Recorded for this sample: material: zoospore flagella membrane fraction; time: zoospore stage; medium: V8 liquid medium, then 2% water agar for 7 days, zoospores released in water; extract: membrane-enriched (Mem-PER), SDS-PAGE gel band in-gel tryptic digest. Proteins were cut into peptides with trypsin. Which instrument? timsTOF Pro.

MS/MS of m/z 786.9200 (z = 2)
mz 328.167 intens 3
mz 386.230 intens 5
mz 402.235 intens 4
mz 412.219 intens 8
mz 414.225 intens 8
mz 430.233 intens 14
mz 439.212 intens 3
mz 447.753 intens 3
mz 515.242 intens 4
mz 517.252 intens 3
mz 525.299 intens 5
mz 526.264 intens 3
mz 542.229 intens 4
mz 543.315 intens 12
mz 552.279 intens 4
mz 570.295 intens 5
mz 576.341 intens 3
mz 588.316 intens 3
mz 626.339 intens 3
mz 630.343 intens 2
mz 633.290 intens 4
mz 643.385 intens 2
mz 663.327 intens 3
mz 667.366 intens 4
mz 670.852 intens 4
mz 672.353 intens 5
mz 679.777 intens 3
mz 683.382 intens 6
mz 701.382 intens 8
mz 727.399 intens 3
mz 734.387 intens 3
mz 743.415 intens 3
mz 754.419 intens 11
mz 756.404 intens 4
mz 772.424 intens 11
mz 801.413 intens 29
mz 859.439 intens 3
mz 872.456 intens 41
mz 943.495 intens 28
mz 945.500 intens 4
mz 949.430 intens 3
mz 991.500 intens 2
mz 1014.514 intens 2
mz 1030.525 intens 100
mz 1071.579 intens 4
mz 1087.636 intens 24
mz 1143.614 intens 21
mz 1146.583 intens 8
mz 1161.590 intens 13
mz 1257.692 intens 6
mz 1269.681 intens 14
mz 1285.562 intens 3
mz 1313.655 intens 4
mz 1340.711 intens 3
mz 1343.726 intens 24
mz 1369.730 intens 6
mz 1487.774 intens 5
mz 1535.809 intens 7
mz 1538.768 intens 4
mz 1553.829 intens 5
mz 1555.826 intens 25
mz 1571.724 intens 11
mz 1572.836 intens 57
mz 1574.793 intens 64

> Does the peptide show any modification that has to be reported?
No, nothing to report.

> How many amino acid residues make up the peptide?
Residue count: 14.

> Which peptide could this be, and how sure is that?
TQSLISAAPEWELK - 99%

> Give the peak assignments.
y6 801.413 | y7 872.456 | y8 943.495 | y9 1030.525 | y10 1143.614 | y12 1343.726 | y12^2 672.353 | b4 430.233 | b5 543.315 | b6 630.343 | b7 701.382 | b8 772.424 | b12 1313.655 | y13-18^2 727.399 | b4-18 412.219 | b5-18 525.299 | b7-18 683.382 | b8-18 754.419 | a4 402.235 | parent 1572.836 | int. PEWE 542.229